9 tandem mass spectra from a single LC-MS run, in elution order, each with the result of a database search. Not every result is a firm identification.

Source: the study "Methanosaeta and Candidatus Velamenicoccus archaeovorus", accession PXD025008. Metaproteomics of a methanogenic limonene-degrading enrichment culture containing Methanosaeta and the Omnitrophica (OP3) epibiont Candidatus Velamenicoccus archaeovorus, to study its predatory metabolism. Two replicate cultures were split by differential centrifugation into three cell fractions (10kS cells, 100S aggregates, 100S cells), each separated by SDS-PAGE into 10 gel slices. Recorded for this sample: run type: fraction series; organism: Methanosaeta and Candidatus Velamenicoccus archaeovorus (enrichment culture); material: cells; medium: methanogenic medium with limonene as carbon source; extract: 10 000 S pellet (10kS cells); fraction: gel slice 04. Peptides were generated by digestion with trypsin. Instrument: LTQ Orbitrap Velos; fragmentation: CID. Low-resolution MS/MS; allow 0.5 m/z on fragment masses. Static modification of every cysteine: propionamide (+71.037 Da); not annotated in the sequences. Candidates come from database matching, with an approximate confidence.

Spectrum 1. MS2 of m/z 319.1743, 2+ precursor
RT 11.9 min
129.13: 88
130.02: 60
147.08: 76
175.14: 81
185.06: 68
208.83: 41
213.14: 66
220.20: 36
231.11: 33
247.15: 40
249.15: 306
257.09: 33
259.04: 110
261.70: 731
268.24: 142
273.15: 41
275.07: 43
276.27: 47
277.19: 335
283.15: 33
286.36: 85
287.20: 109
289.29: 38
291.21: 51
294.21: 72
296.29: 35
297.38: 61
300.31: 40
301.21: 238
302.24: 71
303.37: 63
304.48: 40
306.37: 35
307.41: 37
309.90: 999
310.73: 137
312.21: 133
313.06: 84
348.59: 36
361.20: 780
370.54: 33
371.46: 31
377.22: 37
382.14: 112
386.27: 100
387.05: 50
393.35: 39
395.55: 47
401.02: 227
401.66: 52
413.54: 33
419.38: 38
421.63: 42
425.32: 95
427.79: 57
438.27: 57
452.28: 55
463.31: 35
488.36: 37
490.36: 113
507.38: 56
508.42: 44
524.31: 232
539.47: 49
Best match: not identified
Measured neutral mass: 636.334 Da

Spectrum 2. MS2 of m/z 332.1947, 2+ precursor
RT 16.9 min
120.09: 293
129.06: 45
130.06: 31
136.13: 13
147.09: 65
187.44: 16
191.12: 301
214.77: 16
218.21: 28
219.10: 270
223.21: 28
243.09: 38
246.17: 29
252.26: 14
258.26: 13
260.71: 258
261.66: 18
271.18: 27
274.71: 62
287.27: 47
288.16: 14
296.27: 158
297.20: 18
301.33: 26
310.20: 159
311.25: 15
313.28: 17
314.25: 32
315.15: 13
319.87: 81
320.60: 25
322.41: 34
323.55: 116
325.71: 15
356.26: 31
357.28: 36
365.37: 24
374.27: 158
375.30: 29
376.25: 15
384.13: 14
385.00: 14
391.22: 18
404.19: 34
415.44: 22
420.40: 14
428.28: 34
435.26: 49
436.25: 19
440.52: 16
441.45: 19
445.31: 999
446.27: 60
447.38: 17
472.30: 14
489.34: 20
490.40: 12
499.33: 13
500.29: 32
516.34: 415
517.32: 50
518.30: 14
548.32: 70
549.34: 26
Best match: FAAGGLK
Confidence: 80%
Measured neutral mass: 662.375 Da
Labelled peaks: 147.09 (y1+), 191.12 (a2+), 219.10 (b2+), 223.21 (y5++), 356.26 (y4-H2O+), 357.28 (y4-NH3+), 374.27 (y4+), 375.30 (y4+ isotope), 404.19 (b5+), 428.28 (y5-NH3+), 445.31 (y5+), 446.27 (y5+ isotope), 489.34 (a6+), 516.34 (y6+), 517.32 (b6+), 518.30 (b6+ isotope)

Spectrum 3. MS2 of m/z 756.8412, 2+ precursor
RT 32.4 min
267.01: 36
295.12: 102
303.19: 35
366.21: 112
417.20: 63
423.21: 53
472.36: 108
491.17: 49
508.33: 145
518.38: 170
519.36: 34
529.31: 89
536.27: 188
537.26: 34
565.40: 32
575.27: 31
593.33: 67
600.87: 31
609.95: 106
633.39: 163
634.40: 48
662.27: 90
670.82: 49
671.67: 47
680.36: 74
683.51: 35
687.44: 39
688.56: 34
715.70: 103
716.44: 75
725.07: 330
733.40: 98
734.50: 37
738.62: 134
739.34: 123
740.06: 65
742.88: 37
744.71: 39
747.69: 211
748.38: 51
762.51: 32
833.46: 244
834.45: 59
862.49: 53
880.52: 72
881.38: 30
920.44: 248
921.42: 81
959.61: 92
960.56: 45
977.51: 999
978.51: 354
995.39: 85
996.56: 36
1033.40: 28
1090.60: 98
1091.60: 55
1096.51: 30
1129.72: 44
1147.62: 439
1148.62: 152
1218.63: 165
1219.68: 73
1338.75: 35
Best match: not identified
Measured neutral mass: 1511.668 Da

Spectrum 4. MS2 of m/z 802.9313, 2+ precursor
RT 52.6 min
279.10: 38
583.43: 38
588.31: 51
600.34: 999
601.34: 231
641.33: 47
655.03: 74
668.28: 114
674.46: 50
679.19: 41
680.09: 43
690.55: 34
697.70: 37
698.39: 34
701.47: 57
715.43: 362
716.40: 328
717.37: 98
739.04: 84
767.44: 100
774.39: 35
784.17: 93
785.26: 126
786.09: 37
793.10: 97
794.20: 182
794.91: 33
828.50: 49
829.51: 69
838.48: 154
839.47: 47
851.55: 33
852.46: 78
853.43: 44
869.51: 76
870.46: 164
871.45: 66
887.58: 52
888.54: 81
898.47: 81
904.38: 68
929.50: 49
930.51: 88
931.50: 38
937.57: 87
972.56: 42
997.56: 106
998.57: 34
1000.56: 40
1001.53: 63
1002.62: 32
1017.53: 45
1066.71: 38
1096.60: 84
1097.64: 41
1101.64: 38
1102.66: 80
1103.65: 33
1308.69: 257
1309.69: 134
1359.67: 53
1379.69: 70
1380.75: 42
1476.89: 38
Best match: (-17.03)-QVLTNEVHIENVVK
Confidence: 85%
Mods: cyclisation to pyroglutamate on the N-terminus
Calculated mass: 1603.8570 Da
Precursor error: -5.6 ppm
Share of listed intensity explained: 19%
Measured neutral mass: 1603.848 Da
Labelled peaks: 588.31 (y5+), 641.33 (y11++), 668.28 (b6+), 701.47 (y6+), 767.44 (b7+), 794.20 (precursor-H2O++), 838.48 (y7+), 839.47 (y7+ isotope), 887.58 (b8-NH3+), 904.38 (b8+), 937.57 (y8+), 1000.56 (b9-NH3+), 1017.53 (b9+), 1066.71 (y9+), 1359.67 (b12+), 1476.89 (y13-NH3+)

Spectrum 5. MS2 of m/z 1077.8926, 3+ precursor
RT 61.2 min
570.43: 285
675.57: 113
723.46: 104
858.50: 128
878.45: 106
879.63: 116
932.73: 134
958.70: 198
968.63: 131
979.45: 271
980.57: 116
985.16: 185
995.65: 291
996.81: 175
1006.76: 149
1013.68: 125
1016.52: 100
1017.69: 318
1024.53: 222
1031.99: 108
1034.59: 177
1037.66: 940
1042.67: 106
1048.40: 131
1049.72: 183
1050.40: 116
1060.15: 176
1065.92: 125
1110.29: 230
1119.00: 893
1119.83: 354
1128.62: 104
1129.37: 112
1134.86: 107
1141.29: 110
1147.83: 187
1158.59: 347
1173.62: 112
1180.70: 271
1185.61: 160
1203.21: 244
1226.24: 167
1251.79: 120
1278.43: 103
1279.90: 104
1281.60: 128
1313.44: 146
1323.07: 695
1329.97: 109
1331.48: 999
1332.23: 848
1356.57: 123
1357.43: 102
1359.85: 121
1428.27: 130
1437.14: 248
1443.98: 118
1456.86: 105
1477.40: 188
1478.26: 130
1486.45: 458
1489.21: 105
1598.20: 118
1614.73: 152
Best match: none found
Measured neutral mass: 3230.656 Da

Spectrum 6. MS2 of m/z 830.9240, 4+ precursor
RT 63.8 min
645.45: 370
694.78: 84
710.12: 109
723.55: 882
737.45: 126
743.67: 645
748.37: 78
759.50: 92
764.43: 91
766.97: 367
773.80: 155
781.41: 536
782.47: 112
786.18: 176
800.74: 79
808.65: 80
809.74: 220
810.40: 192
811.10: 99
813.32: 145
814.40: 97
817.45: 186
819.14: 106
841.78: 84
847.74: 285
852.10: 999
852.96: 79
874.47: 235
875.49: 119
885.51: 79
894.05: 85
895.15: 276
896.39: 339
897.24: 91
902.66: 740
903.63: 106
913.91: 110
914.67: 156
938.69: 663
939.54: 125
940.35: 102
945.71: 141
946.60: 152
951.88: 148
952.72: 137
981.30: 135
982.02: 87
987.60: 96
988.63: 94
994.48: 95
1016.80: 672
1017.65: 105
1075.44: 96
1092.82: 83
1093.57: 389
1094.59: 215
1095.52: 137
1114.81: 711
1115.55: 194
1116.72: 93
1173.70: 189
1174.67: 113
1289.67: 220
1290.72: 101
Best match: QPIEEALPSQPVEVTGLSGVPEAGDHFYVVR
Confidence: 90%
Mods: none
Calculated mass: 3319.6725 Da
Precursor error: -1.7 ppm
Share of listed intensity explained: 58%
Measured neutral mass: 3319.667 Da
Labelled peaks: 645.45 (y11++ or b12++), 723.55 (y13++), 743.67 (y21+++), 764.43 (b7-NH3+), 766.97 (y14++), 781.41 (b7+), 782.47 (b7+ isotope), 800.74 (b15-H2O++), 852.10 (y16++), 885.51 (y25+++), 895.15 (b17++), 902.66 (y17++), 938.69 (b18++), 951.88 (y18++ or y27+++), 1016.80 (y19++ or b20++), 1093.57 (b10+), 1094.59 (b10+ isotope), 1114.81 (y21++), 1289.67 (y11+ or b12+)

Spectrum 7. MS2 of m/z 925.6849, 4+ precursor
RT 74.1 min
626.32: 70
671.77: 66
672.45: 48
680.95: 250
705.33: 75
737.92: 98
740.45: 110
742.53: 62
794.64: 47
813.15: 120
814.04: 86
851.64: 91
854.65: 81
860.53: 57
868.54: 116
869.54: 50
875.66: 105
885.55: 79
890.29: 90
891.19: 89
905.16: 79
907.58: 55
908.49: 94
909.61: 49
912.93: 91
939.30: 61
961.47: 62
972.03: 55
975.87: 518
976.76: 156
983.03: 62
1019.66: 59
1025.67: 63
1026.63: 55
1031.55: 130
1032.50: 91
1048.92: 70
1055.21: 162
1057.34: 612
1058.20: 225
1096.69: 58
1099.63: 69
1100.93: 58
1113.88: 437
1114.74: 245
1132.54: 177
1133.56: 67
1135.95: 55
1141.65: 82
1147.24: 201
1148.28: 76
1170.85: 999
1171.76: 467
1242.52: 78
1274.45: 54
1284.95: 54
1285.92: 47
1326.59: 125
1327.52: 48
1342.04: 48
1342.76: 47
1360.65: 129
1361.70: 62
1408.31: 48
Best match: (-17.03)-QANVTLNYFHHAITNEIYLNPMTYQNSNYDK
Confidence: 90%
Mods: cyclisation to pyroglutamate on the N-terminus
Calculated mass: 3698.7100 Da
Precursor error: +0.1 ppm
Share of listed intensity explained: 51%
Measured neutral mass: 3698.710 Da
Labelled peaks: 626.32 (y5+), 680.95 (y11++), 737.92 (y12++ or b13-H2O++), 740.45 (y6+), 854.65 (b15++), 868.54 (y7+), 975.87 (b17++), 1031.55 (y8+), 1032.50 (y8+ isotope), 1057.34 (b18++), 1113.88 (b19++), 1132.54 (y9+), 1133.56 (y9+ isotope), 1147.24 (b29+++), 1170.85 (b20++), 1284.95 (b22++), 1342.76 (y11-H2O+), 1360.65 (y11+)

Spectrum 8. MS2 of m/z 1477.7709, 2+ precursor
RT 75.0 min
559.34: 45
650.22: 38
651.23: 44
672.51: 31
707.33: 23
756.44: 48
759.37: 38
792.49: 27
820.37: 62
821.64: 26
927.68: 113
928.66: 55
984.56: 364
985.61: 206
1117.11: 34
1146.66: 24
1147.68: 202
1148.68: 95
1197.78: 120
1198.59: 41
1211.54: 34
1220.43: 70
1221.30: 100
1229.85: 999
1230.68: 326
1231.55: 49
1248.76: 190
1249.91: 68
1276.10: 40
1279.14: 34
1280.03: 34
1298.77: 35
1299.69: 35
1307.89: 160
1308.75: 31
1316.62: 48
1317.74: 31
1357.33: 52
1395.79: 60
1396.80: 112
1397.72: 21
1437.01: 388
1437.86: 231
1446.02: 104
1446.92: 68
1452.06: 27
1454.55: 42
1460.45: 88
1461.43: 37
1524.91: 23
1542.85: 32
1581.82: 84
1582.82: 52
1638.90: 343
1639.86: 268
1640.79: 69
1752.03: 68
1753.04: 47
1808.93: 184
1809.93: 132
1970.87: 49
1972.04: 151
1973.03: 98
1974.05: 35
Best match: no reliable match
Measured neutral mass: 2953.527 Da

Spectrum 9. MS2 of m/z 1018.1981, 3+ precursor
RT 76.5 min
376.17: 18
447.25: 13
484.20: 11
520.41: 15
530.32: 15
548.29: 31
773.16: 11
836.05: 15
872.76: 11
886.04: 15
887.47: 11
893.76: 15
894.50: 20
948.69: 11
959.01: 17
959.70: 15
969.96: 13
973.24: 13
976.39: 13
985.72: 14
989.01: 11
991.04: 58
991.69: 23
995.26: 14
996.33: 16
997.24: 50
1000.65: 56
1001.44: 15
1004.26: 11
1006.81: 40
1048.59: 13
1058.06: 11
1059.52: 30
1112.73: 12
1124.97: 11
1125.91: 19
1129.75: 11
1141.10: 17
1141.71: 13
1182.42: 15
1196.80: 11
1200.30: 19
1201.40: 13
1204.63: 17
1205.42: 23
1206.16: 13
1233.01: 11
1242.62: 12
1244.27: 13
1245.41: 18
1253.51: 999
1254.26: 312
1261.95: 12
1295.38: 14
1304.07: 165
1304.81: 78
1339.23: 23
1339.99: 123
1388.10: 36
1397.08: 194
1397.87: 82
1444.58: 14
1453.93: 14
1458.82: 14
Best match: M(+15.99)IDATPQYSIFDIVSILEKIEQAGNIK
Confidence: 98%
Mods: oxidation on M1
Calculated mass: 3051.5838 Da
Precursor error: -3.7 ppm
Share of listed intensity explained: 52%
Measured neutral mass: 3051.572 Da
Labelled peaks: 548.29 (b5+), 1000.65 (y9+), 1006.81 (y18-H2O++), 1059.52 (y19++), 1253.51 (y22++), 1304.07 (y23++), 1339.23 (y24++), 1397.08 (y25++ or b25++)